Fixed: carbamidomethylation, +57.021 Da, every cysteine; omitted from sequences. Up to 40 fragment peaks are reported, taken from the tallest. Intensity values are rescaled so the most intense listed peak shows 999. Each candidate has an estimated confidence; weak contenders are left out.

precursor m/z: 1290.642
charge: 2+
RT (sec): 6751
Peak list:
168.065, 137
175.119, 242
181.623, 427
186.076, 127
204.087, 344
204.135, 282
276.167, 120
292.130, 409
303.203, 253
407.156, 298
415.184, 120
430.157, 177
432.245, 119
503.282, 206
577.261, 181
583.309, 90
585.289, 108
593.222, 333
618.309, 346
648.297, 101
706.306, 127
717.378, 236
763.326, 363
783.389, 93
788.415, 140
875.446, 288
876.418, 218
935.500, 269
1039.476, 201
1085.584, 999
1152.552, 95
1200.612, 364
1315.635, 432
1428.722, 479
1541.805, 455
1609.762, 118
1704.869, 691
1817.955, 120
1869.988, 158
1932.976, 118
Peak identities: 1085.584 = y11 | 1704.869 = y16 | 1428.722 = y14 | 1541.805 = y15 | 1315.635 = y13 | 292.130 = internal-YQ | 1200.612 = y12 | 763.326 = b7 | 618.309 = y6 | 407.156 = internal-YQD | 875.446 = y9 | 204.135 = y2 | 303.203 = y3 | 717.378 = y7 | 503.282 = y5 | 1039.476 = b9 | 577.261 = b5 | 430.157 = internal-QDAD | 788.415 = y8 | 415.184 = internal-DADI | 1817.955 = y17 | 432.245 = y4 | 1932.976 = y18 | 648.297 = b6 | 1152.552 = b10 | 583.309 = internal-PLSAVD
Matches:
1) AVYQDADIYLLDDPLSAVDAEVGK, 99%
Modified residues: none
Formula: C115H178N26O41
Calculated monoisotopic mass: 2579.2643 Da
Share of listed intensity explained: 73%
Cleavages seen: 17 of 23
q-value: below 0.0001
Order not fixed by the main ion series: A1-D5, P14-L15, G23-K24

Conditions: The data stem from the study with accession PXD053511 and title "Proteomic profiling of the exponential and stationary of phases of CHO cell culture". Sample: Cricetulus griseus. Sample details: strain: CHO-K1GS (non-antibody producing); material: cell pellet; medium: CD FortiCHO with 4 mM L-glutamine; treatment: cycloheximide before harvest; dose: 100 µg/ml for 5 min; time: 96 h (exponential phase). Protease used: trypsin. Instrument: Orbitrap Eclipse (fragmentation by HCD).